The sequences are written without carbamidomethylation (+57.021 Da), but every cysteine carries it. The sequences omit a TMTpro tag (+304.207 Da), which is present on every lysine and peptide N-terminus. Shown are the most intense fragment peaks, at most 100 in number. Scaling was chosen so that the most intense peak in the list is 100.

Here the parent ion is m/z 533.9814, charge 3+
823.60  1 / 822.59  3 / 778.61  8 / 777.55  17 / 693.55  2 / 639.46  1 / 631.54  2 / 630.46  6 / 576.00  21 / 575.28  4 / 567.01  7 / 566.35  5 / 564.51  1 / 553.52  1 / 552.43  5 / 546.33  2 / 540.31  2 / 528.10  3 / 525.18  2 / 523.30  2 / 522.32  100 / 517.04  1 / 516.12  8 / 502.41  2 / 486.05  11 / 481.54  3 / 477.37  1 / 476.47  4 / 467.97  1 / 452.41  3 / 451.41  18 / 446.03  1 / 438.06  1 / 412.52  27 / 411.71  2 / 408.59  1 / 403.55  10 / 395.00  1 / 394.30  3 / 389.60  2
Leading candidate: EPVFPSSTK (98%)
Modified residues: only the fixed ones
Error: +3.7 ppm
Bonds covered: 5 of 8
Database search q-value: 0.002
Protein: DNA excision repair protein ERCC-6-like (ERCC6L, Q2NKX8)
Precursor neutral mass: 1598.922 Da
Fragment matches: y1 = 451.41; y2 = 552.43; y5^2 = 412.52; y6^2 = 486.05; b3 = 630.46; b4 = 777.55; b6^2 = 481.54; y5-H2O^2 = 403.55; b8-H2O^2 = 566.35; p-H2O^3 = 528.10; y1 13C = 452.41; y2 13C = 553.52; b3 13C = 631.54; b4 13C = 778.61

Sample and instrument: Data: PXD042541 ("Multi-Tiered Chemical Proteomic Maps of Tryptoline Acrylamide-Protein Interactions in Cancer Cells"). Source organism: Homo sapiens. Sample conditions: strain: Ramos; material: cells. The protein sample was treated with trypsin for digestion. Fragmented by CID. Fragment masses are of low resolution, good to about 0.5 m/z.